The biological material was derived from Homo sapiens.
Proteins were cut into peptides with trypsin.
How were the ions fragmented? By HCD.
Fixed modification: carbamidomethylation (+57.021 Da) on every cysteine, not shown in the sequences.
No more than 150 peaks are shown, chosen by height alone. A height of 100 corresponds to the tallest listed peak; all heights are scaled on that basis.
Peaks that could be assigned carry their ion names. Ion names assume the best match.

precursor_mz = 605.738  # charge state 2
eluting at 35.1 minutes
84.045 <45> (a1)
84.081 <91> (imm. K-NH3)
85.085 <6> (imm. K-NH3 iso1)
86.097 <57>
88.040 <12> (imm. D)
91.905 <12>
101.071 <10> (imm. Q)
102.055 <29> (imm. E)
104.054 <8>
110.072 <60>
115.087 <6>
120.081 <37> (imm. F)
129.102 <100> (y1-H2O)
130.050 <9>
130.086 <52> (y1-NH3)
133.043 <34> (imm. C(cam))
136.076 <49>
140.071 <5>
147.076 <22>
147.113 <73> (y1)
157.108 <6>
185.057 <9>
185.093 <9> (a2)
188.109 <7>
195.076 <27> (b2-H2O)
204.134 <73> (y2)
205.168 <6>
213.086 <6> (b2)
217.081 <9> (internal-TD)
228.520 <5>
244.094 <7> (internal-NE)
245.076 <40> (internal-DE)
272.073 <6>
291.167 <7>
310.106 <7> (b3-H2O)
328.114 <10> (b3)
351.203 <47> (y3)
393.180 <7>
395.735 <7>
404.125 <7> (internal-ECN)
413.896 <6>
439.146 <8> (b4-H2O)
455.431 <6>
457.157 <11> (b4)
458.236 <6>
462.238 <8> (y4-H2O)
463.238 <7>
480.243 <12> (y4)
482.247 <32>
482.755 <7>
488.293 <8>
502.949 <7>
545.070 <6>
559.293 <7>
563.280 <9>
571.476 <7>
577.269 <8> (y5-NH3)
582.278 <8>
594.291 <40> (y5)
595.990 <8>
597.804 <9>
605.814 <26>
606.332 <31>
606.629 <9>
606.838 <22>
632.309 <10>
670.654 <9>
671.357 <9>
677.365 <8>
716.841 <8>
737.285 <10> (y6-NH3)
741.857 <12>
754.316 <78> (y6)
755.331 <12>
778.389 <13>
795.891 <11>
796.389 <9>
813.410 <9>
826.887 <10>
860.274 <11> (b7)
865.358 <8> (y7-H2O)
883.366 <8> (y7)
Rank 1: (pyro)-QTDECNEFGK
Est. probability: 0.99
Calculated mass: 1209.4608 Da | Bonds covered: 8 of 9 | Source protein: Zinc finger protein 1 homolog (ZFP1, Q6P2D0) | Position in protein: 130-139 | Protein's organism: Homo sapiens | Observed mass: 1209.461 Da | Order taken from the database: Q1-T2